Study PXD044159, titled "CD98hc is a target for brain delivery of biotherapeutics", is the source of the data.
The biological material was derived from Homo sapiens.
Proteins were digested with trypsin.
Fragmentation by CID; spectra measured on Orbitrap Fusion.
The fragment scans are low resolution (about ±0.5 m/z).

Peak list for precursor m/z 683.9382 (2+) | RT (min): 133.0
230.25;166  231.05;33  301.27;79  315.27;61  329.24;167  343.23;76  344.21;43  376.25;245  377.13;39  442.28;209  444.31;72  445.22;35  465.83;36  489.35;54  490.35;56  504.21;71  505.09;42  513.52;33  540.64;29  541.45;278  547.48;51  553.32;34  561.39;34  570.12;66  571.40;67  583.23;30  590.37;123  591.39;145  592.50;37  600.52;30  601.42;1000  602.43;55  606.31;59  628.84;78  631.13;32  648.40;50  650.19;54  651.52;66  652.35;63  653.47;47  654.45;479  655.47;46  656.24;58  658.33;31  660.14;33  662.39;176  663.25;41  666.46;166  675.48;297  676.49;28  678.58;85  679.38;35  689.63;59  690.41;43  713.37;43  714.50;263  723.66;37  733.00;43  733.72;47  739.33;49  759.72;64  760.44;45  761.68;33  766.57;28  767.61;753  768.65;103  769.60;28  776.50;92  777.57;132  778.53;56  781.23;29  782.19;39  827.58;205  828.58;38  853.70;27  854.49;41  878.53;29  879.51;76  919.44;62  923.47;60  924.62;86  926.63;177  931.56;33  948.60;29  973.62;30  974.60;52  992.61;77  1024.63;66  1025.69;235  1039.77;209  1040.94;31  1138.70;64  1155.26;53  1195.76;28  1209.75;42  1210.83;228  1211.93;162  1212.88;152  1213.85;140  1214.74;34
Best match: [TMT6plex]-LTFSVTLK[TMT6plex]
Chance of being right: 90%
Mass error: -1.4 ppm
Backbone bonds with an ion: 6 of 7
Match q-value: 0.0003
Protein's organism: Homo sapiens
Measured neutral mass: 1365.862 Da
Residues whose order the peaks leave open: S4-V5
Assignments:
376.25,y1
489.35,y2
590.37,y3
776.50,y5
923.47,y6
1024.63,y7
343.23,b1
444.31,b2
591.39,b3
777.57,b5
878.53,b6
973.62,b7-H2O
315.27,a1
377.13,y1 M+1
592.50,b3 M+1
778.53,b5 M+1